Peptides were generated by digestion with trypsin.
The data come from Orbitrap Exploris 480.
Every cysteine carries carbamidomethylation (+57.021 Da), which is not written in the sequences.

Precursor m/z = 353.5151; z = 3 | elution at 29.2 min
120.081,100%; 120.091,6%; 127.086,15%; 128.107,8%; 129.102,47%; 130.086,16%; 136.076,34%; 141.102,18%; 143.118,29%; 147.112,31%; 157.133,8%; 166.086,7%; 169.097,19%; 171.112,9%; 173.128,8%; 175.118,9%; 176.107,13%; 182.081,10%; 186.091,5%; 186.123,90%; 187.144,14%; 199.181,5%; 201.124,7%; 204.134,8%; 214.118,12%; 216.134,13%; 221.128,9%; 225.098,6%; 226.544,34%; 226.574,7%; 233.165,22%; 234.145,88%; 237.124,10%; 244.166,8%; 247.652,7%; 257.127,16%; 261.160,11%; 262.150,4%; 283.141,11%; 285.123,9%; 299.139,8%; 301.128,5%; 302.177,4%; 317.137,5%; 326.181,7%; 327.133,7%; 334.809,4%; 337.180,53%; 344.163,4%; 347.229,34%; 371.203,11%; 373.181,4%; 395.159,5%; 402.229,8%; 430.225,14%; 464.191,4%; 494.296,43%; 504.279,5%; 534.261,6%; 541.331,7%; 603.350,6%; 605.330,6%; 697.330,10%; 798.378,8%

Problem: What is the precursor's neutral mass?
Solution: Multiplying (m/z − 1.00728) by 3 gives a neutral mass of 1057.523 Da.

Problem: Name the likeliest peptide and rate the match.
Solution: IFTYYHSK
Match probability: 99%
Alternatives: none close

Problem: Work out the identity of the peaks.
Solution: 120.081 is imm(F) | 129.102 is y1-H2O | 130.086 is y1-NH3 | 136.076 is imm(Y) | 147.112 is y1 | 216.134 is y2-H2O | 233.165 is a2 | 234.145 is y2 | 261.160 is b2 | 371.203 is y3 | 464.191 is internal-YYH | 534.261 is y4 | 697.330 is y5 | 798.378 is y6

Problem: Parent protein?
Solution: ABC transporter substrate-binding protein (CBS1_09695, A0ABX5QTY2), residues 512 to 519.

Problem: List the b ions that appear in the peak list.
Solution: b2.

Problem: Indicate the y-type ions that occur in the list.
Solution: y1, y2, y3, y4, y5 and y6.

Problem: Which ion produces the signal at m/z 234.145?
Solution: For m/z 234.145, the assignment is y2: the last 2 residues (SK), charge 1+.